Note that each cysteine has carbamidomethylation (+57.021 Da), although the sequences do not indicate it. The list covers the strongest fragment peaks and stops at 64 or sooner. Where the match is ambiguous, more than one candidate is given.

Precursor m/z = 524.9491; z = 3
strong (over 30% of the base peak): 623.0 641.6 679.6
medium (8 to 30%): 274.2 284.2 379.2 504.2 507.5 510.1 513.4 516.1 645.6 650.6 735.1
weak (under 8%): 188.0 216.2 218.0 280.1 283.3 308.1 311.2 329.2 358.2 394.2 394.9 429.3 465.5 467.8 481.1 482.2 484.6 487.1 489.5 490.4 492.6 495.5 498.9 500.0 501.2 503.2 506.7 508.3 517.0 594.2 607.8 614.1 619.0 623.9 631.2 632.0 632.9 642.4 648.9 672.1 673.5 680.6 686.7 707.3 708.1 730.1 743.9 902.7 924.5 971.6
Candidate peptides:
- NTLGNTDIIKNDVR, 99%
Formula: C65H113N21O24
Theoretical neutral mass: 1571.8267 Da
Error: -0.8 ppm
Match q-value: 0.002
Source protein: Trigger factor (tig, A6QHK9)
Species: Staphylococcus aureus
Measured neutral mass: 1571.825 Da
Residues the ladder does not order: G4-D7, I8-K10, N11-D12, V13-R14
Fragment annotation:
274.2  y2 +VR
503.2  y4 +ND
429.3  y7++ +IIK
623.0  y11++
679.6  y12++ +L
730.1  y13++ +T
216.2  b2 +NT
329.2  b3 +L
650.6  b12++
311.2  b3-H2O
641.6  b12-H2O++

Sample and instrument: Species: Staphylococcus aureus subsp. aureus str. Newman. The sample was digested using trypsin. Acquired with CID fragmentation. Low-resolution MS/MS; allow 0.5 m/z on fragment masses.